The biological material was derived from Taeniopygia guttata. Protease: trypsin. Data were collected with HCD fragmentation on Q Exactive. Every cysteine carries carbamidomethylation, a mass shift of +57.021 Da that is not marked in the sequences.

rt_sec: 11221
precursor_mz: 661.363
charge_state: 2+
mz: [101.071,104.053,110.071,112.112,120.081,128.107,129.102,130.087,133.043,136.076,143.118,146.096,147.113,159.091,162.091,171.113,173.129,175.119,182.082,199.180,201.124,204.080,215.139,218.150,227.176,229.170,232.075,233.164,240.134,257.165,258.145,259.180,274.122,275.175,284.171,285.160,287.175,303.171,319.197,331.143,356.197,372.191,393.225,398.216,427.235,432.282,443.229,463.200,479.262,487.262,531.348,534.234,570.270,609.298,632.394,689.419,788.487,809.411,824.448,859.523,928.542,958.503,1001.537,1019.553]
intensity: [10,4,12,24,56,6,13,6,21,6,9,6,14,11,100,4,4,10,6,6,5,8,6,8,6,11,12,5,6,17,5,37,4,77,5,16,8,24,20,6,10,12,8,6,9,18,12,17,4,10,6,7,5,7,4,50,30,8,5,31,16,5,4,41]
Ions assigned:
  162.091 a1
  275.175 a2
  120.081 F immonium
  689.419 y7
  1019.553 y10
  859.523 y9
  788.487 y8
  303.171 b2
  133.043 C(cam) immonium
  319.197 y3
  432.282 y4
  463.200 b3
  285.160 b2-18
  147.113 y1
  129.102 y1-18
  232.075 CA internal
  143.118 AV-28 internal
  218.150 y2
  204.080 CA-28 internal
  534.234 b4
  130.087 y1-17
  240.134 VGT-18 internal
  331.143 CAV internal
  215.139 LT internal
  531.348 y5
  201.124 y2-17
  258.145 VGT internal
  632.394 y6
  274.122 LC internal
  171.113 AV internal
  1001.537 y10-18
Ranked matches:
* [+42.0106]-FLCAVGTVLTAK	80%
* other	20%
Precursor neutral mass: 1320.711 Da